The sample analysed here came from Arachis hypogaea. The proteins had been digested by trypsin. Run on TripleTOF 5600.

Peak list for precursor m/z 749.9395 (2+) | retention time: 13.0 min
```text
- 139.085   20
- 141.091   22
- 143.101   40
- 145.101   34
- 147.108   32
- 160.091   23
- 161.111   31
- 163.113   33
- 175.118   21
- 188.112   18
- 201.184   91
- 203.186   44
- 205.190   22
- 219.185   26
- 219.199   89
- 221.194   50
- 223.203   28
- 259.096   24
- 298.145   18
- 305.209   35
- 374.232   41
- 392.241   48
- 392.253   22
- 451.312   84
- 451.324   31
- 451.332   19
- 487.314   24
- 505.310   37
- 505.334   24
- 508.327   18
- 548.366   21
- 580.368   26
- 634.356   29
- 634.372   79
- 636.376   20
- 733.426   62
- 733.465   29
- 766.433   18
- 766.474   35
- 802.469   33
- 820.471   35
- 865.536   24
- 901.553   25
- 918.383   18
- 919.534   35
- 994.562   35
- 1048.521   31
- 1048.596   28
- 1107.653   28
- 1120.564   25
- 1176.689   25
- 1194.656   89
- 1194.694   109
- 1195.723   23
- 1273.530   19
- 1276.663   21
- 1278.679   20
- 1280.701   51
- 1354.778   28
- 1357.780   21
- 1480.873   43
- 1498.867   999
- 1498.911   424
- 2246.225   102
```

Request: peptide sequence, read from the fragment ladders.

The precursor ion at m/z 749.9395 carries charge 2+, so its neutral mass is 1497.864 Da.

y ions read from the C-terminal end; the starting point is water plus a proton (19.018):
y1 451.312: +432.294 = K(+304.21)
y2 580.368: +129.056 = E
y4 766.474: +186.106 = tentatively S + V, order unknown
y5 865.536: +99.062 = V
y6 994.562: +129.026 = E
y7 1107.653: +113.091 = L/I
Remaining mass between the last y ion and MH+: 391.22 = S with the terminal +304.21

Take a proton (1.007) as the start and read the b series from the N-terminus:
b1 392.241: +391.234 = S with the terminal +304.21
b2 505.334: +113.093 = L/I
b3 634.372: +129.038 = E
b4 733.426: +99.054 = V
b5 820.471: +87.045 = S
b6 919.534: +99.063 = V
b7 1048.596: +129.062 = E
Last b ion to whole peptide (MH+, less water): 432.27 = K(+304.21)

The peptide comes out as [iTRAQ8plex]-SIEVSVEK[iTRAQ8plex], calculated mass 1497.886 Da. The mass differences alone cannot distinguish L from I.

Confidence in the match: 99%
Fragment ions: 392.241 [b1], 451.312 [y1], 487.314 [b2-18], 505.334 [b2], 580.368 [y2], 634.372 [b3], 733.426 [b4], 766.474 [y4], 802.469 [b5-18], 820.471 [b5], 865.536 [y5], 919.534 [b6], 994.562 [y6], 1048.596 [b7], 1107.653 [y7]